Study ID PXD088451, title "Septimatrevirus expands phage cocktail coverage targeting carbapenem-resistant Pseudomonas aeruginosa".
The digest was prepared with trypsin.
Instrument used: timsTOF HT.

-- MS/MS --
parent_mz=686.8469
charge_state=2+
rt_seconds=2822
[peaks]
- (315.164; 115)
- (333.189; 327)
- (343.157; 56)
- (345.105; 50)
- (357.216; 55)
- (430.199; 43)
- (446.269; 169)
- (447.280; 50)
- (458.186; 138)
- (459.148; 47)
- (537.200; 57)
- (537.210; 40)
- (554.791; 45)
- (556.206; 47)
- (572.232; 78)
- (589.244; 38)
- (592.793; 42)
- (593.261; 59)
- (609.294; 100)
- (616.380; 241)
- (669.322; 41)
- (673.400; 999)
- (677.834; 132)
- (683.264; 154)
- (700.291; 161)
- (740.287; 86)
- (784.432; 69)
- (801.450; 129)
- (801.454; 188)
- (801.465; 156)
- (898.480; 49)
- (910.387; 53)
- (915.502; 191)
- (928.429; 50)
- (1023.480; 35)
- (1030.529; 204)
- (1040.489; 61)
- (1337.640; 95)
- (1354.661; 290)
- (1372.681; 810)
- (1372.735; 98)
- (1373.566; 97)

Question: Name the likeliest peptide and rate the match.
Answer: GGDLDNQGGLISAR
P(correct): 99%
Lower-ranked matches: none in contention

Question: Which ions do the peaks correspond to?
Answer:
y3 333.189
b4 343.157
y4 446.269
b5 458.186
b6 572.232
y6 616.380
y7 673.400
prec-H2O^2+ 677.834
b7-NH3 683.264
b7 700.291
b8-NH3 740.287
y8-NH3 784.432
y8 801.454
y9-NH3 898.480
b10-NH3 910.387
y9 915.502
b11-NH3 1023.480
y10 1030.529
prec 1372.681

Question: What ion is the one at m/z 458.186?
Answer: At m/z 458.186 the ion is b5, which denotes the first 5 residues (GGDLD), charge 1+.